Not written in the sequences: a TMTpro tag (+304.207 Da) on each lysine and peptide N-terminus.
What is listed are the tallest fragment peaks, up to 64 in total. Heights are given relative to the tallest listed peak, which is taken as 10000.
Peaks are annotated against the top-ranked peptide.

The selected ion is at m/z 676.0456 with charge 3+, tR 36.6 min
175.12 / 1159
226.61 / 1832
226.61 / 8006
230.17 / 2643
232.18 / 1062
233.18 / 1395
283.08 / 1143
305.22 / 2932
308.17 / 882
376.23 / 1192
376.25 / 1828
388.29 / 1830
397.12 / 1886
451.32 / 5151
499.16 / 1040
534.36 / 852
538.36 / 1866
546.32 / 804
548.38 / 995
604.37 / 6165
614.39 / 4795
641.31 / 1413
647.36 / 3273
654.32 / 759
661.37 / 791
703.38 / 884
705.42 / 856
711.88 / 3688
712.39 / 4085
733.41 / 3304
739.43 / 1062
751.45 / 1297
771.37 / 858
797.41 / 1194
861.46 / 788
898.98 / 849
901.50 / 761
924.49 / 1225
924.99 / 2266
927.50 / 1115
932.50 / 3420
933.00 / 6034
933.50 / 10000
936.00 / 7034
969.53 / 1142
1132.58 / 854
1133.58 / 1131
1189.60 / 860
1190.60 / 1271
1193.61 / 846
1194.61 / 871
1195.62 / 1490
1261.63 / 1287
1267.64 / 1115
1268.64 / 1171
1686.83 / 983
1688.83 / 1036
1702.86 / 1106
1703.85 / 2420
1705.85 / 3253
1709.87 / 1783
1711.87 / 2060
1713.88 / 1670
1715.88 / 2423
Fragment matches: 451.32 = y1 +K; 538.36 = y2 +S; 739.43 = y4 +SN; 969.53 = y6 +TE; 647.36 = y9++ +PAR; 711.88 = y10++ +E; 376.25 = b1 +A; 604.37 = b3 +LD; 733.41 = b4 +E; 901.50 = b6 +PA; 705.42 = a4; 305.22 = tag ion; 712.39 = y10++ isotope
Match: ALDEPARTESNSK 99%
Error: +8.0 ppm; Share of listed intensity explained: 27%; Bonds covered: 8 of 12; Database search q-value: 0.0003; Source protein: Muscular LMNA-interacting protein (Mlip, Q5FW52); Residues: 738-750; Species: Mus musculus; Precursor neutral mass: 2025.115 Da; Residues the ladder does not order: L2-D3, P5-A6, T8-E9, S10-N11

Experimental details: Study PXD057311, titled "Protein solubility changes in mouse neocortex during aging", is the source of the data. The sample derives from Mus musculus. Recorded for this sample: run type: fraction series; material: neocortex; fraction: basic pH fraction 54. Proteolysis: trypsin. Instrument: Orbitrap Exploris 480; fragmentation: HCD.